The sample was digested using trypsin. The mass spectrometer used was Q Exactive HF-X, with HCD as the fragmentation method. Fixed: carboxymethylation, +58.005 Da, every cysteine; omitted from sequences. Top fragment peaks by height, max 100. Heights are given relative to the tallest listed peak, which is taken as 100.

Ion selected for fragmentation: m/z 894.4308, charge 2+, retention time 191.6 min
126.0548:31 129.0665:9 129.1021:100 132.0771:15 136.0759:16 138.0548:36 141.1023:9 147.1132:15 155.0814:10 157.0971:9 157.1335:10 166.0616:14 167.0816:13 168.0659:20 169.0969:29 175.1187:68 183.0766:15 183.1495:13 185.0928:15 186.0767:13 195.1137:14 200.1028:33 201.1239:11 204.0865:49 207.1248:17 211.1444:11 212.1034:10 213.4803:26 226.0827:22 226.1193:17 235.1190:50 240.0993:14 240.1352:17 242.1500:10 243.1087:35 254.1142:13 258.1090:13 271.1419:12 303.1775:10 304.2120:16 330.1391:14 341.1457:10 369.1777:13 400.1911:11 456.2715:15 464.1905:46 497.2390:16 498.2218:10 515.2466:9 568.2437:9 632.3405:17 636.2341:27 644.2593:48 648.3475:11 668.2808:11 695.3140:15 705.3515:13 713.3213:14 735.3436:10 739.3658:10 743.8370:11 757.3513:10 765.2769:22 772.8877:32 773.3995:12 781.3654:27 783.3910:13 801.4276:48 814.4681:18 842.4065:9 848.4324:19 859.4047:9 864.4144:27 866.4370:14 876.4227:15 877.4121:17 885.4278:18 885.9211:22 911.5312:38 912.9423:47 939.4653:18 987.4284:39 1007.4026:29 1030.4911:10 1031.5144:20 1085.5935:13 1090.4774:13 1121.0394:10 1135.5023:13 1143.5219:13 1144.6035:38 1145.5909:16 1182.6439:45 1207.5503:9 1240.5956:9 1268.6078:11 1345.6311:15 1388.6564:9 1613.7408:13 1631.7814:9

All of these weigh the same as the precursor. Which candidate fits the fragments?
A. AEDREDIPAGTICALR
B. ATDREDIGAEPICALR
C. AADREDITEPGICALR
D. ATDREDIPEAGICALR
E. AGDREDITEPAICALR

E = AGDREDITEPAICALR. How many b and y ions match? 3 for A, 3 for B, 4 for C, 3 for D and 13 for E.

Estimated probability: 99%
Ions assigned: 175.1187 y1 +R, 801.4276 y7, 1031.5144 y9 +TE, 1144.6035 y10 +I, 1388.6564 y12 +ED, 772.8877 y13(2+) +R, 129.0665 b2 +AG, 400.1911 b4 +DR, 644.2593 b6 +ED, 757.3513 b7 +I, 987.4284 b9 +TE, 1268.6078 b12 +PAI, 1613.7408 b15 +CAL, 226.0827 b3-H2O, 885.4278 precursor-H2O(2+), 885.9211 precursor-NH3(2+)